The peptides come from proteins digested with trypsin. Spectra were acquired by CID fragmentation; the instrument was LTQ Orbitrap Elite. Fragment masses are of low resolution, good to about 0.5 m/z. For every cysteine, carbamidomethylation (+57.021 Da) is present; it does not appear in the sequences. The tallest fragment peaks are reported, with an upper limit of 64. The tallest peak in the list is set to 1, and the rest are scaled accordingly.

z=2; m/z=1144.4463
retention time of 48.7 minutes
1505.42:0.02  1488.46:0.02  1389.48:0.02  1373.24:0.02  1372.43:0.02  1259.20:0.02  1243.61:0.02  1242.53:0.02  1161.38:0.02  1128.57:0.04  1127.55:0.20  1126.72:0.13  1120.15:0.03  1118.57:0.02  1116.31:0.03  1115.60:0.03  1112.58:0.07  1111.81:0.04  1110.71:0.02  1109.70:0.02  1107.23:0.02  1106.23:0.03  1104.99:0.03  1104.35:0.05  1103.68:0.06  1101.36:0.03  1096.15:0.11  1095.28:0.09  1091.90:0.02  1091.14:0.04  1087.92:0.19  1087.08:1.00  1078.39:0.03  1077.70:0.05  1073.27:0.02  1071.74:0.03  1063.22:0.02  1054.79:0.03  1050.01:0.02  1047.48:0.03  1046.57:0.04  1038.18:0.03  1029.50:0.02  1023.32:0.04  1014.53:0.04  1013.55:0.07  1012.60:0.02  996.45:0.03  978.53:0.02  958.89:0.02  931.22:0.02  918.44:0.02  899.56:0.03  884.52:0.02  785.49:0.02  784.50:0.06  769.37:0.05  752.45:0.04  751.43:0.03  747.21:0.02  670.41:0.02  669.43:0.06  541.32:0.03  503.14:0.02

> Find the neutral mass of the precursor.
The m/z less the proton mass (1.00728), all multiplied by 2, is 2286.878 Da.

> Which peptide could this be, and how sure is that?
QDEM(+15.99)DES(+79.97)DDDLDDKPSPIK
Est. probability: 0.99

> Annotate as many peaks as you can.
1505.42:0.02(none)  1488.46:0.02(none)  1389.48:0.02(none)  1373.24:0.02(none)  1372.43:0.02(none)  1259.20:0.02(none)  1243.61:0.02(y11+i)  1242.53:0.02(y11)  1161.38:0.02(b9)  1128.57:0.04(y10+i)  1127.55:0.20(y10)  1126.72:0.13(none)  1120.15:0.03(none)  1118.57:0.02(none)  1116.31:0.03(none)  1115.60:0.03(none)  1112.58:0.07(none)  1111.81:0.04(none)  1110.71:0.02(y10-H2O+i)  1109.70:0.02(y10-H2O)  1107.23:0.02(none)  1106.23:0.03(none)  1104.99:0.03(none)  1104.35:0.05(none)  1103.68:0.06(none)  1101.36:0.03(none)  1096.15:0.11(none)  1095.28:0.09(parent-H3PO4^2)  1091.90:0.02(none)  1091.14:0.04(none)  1087.92:0.19(none)  1087.08:1.00(none)  1078.39:0.03(none)  1077.70:0.05(none)  1073.27:0.02(none)  1071.74:0.03(none)  1063.22:0.02(none)  1054.79:0.03(none)  1050.01:0.02(none)  1047.48:0.03(none)  1046.57:0.04(none)  1038.18:0.03(none)  1029.50:0.02(none)  1023.32:0.04(none)  1014.53:0.04(none)  1013.55:0.07(none)  1012.60:0.02(y9)  996.45:0.03(none)  978.53:0.02(none)  958.89:0.02(none)  931.22:0.02(none)  918.44:0.02(none)  899.56:0.03(y8)  884.52:0.02(none)  785.49:0.02(y7+i)  784.50:0.06(y7)  769.37:0.05(none)  752.45:0.04(none)  751.43:0.03(none)  747.21:0.02(none)  670.41:0.02(y6+i)  669.43:0.06(y6)  541.32:0.03(y5)  503.14:0.02(b4-NH3)